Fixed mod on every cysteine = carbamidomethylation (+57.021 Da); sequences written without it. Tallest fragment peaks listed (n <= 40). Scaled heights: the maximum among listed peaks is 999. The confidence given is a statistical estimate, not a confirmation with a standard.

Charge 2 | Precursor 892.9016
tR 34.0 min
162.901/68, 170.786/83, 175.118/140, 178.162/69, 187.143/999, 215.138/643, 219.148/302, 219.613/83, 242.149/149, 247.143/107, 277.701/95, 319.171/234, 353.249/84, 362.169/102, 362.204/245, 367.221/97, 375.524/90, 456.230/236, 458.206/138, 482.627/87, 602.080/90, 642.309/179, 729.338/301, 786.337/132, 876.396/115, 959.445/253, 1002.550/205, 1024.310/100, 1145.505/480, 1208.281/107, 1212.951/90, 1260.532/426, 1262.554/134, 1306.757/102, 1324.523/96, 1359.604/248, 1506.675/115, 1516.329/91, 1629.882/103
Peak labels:
y1+ +R	175.118
y3+ +GS	319.171
y4+ +H	456.230
y5+ +W	642.309
y6+ +S	729.338
y7+ +F	876.396
y11+	1324.523
b2+ +TI	215.138
b3+ +F	362.204
y8-CH4SO+	959.445
y10-CH4SO+	1145.505
y11-CH4SO+	1260.532
y12-CH4SO+	1359.604
y13-CH4SO+	1506.675
a2+	187.143
int. FV-CO	219.148
int. FV	247.143
int. FVD	362.169
Assignment: TIFVDGEM(ox)FSWHGSR
Assignment confidence: 99%
Share of listed intensity explained: 70%; Bond coverage: 9 of 14; Protein: Periplasmic binding protein (Fjoh_2323, A5FHG5); Neutral mass: 1783.789 Da; Residues whose order the peaks leave open: T1-I2, D5-M8, G13-S14

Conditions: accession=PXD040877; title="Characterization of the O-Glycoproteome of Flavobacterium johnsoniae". The sample is from Flavobacterium johnsoniae UW101. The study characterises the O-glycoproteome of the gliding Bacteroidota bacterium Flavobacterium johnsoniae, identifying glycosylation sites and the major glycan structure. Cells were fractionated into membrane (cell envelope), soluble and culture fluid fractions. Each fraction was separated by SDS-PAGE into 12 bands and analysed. Sample conditions: strain: UW101; material: soluble fraction; extract: SDS-PAGE gel bands, trypsin digest. Digestion was done with trypsin. The mass spectrometer used for acquisition was Orbitrap Fusion Lumos.